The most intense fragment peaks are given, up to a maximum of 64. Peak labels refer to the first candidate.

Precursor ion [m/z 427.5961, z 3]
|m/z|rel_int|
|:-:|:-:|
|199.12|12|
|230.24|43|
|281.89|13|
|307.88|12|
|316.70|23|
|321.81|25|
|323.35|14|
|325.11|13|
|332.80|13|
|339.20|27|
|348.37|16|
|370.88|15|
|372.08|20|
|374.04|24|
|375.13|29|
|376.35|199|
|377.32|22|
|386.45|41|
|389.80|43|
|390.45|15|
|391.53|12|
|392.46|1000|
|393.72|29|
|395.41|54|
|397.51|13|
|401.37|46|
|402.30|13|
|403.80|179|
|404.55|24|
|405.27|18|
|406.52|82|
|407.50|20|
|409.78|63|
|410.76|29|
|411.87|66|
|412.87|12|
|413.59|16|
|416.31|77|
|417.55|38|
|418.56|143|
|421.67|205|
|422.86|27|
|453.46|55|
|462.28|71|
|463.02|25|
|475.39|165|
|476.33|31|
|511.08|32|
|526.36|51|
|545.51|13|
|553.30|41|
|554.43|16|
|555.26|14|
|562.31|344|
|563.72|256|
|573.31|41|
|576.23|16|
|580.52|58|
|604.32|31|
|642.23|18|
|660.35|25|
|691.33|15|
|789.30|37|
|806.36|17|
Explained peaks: y1 at 376.35 | y2 at 475.39 | y3 at 604.32 | b1 at 386.45 | b5^2 at 403.80 | b6^2 at 453.46 | a3 at 562.31 | prec-H2O^3 at 421.67 | y1 isotope at 377.32 | y2 isotope at 476.33
Best match: [+229.1629]-RGFSEVK[+229.1629], almost certain
Error: +0.8 ppm | Bonds covered: 4 of 6 | Organism: Mus musculus | Measured neutral mass: 1279.766 Da

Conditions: This sample is of Mus musculus origin. Enzymatic digestion was performed using trypsin. Fragmentation used: CID. Fragment tolerance: 0.5 m/z.